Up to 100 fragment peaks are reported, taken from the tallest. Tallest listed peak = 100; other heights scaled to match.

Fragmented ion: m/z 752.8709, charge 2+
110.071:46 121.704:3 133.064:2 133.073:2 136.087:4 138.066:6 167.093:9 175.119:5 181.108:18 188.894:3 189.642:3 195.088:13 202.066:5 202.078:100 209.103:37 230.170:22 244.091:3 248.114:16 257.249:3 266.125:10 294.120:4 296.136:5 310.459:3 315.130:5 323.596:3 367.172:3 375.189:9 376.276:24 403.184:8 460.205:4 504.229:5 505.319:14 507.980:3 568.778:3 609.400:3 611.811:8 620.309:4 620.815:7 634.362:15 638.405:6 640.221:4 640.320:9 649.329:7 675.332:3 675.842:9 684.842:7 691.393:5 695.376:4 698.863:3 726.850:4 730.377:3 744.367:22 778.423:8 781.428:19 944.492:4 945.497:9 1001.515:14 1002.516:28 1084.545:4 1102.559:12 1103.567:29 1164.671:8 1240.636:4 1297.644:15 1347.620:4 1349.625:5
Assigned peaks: 110.071 Imm-H, 167.093 int. GH-CO, 181.108 a2, 195.088 int. GH, 209.103 b2, 230.170 tag ion, 248.114 b3-H2O, 266.125 b3, 296.136 int. GHT, 367.172 int. AGHT, 375.189 a4, 376.276 y1, 403.184 b4, 504.229 b5, 505.319 y2, 620.309 y8++, 634.362 y3, 675.332 y10-H2O++, 744.367 precursor-NH3++, 781.428 y4, 944.492 y5, 1001.515 y6, 1084.545 y7-H2O, 1102.559 y7
What it could be: {"HAGHTGYFEEK[TMT6plex]": "99%"}
Elemental formula: C65[13C]4H98N17[15N]O20
Calculated monoisotopic mass: 1503.7309 Da
Precursor error: -2.4 ppm
Intensity explained: 49%
Cleavages seen: 9 of 10

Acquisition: Biological source: Chryseobacterium sp. P567. Sample conditions: strain: WX1; material: cells; time: 24 h; medium: doxycycline degradation medium. Digestion: trypsin. Spectra were acquired by HCD fragmentation; the instrument was Orbitrap Exploris 480.